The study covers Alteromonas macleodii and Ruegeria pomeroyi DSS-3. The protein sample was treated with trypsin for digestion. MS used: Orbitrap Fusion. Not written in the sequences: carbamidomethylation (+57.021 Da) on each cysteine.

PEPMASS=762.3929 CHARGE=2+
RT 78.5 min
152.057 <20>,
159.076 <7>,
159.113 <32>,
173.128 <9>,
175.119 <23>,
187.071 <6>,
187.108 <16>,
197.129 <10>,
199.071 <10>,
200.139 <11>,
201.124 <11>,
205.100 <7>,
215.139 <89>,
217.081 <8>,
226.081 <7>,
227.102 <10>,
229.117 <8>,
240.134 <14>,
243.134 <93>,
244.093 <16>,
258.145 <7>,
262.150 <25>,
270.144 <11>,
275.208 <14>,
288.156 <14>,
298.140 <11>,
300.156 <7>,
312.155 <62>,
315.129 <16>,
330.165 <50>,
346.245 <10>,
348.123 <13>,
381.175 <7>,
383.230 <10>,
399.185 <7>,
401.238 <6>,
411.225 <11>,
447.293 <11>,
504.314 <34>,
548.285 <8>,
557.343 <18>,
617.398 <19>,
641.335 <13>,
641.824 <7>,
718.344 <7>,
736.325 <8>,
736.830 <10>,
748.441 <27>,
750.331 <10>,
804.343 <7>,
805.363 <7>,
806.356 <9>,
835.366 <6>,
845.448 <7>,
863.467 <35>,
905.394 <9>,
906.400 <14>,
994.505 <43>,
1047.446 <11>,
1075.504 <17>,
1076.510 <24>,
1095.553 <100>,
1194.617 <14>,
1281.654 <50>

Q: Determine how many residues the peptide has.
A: 14 residues in total.

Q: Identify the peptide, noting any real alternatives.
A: LESVTMDMLGTAKK 99%

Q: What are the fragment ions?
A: 159.08 [internal-GT], 159.11 [internal-SV-CO], 173.13 [internal-VT-CO], 187.11 [internal-SV], 199.07 [internal-ES-H2O], 200.14 [internal-AK], 201.12 [internal-VT], 215.14 [a2], 217.08 [internal-ES], 243.13 [b2], 270.14 [internal-SVT-H2O], 275.21 [y2], 288.16 [internal-SVT], 312.16 [b3-H2O], 330.17 [b3], 346.25 [y3], 348.12 [internal-TMD], 411.23 [b4-H2O], 447.29 [y4], 504.31 [y5], 548.29 [y10^2], 617.40 [y6], 641.34 [y12^2], 748.44 [y7], 845.45 [y8-H2O], 863.47 [y8], 994.51 [y9], 1095.55 [y10], 1194.62 [y11], 1281.65 [y12]

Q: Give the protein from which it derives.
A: Chaperonin GroEL (groEL, Q5LV15, Ruegeria pomeroyi), residues 309 to 322.